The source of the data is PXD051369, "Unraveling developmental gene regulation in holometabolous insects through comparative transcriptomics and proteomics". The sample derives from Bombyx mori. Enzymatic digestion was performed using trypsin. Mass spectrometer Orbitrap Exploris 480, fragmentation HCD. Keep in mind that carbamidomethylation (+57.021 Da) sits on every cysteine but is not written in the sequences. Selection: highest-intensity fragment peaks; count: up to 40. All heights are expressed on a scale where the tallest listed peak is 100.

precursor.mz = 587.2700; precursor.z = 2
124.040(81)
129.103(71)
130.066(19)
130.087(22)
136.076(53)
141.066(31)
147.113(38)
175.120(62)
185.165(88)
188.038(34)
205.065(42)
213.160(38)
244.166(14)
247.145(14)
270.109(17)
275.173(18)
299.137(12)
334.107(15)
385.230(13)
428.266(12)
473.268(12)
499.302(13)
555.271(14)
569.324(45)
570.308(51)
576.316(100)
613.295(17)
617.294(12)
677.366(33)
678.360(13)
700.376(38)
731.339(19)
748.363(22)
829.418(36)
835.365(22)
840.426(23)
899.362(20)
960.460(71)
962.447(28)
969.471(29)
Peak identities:
  147.113 y1+
  275.173 y3+
  576.316 y6+
  677.366 y7+
  840.426 y8+
  969.471 y9+
  205.065 b2+
  334.107 b3+
  899.362 b8+
  129.103 y1-H2O+
  130.087 y1-NH3+
  141.066 b2-CH4SO+
  270.109 b3-CH4SO+
  835.365 b8-CH4SO+
  555.271 precursor-CH4SO++
  136.076 imm(Y)
Possible sequences:
1. GM[+15.9949]EYTPGFGAK, probability 0.90
PTMs: oxidation on M2
Molecular formula: C52H76N12O17S
Monoisotopic mass: 1172.5172 Da
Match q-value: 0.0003
Protein match: Transmembrane BAX inhibitor motif-containing protein 5 (693078, Q2F5I3)
Position in protein: 164-174
Measured neutral mass: 1172.525 Da
Order not shown by the fragments: G1-M2, P6-F8, G9-A10